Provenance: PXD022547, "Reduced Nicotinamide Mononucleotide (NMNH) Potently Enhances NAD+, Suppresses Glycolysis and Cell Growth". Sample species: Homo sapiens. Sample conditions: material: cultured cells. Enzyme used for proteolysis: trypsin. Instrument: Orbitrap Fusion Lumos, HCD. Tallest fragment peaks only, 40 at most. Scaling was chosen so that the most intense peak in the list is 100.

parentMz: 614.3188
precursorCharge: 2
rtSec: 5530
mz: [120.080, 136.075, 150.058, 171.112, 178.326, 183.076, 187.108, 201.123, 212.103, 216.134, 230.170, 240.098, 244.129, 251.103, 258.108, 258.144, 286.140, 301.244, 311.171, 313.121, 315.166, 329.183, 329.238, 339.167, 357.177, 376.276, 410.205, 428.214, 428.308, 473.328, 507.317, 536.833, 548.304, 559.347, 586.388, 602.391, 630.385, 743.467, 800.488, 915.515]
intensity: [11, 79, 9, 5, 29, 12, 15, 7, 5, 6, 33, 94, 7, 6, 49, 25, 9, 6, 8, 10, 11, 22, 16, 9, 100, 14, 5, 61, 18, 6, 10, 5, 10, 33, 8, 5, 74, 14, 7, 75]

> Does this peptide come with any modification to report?
Yes, the peptide is modified: a TMT 6/10/11-plex tag on the N-terminus.

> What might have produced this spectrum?
[TMT6plex]-VVMALGDYM
Match confidence: near certain

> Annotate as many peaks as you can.
internal-ALGD 357.177
Y immonium 136.075
b7 915.515
b4 630.385
whole tag 230.170
b3 559.347
b2 428.308
b1 329.238
b5 743.467
y2 313.121
internal-LGD 286.140
y1 150.058
b6 800.488
a1 301.244
a4 602.391

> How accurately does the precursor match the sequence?
The computed m/z is 614.3194; the error is therefore -0.9 ppm.

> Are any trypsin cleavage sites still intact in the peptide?
There are none.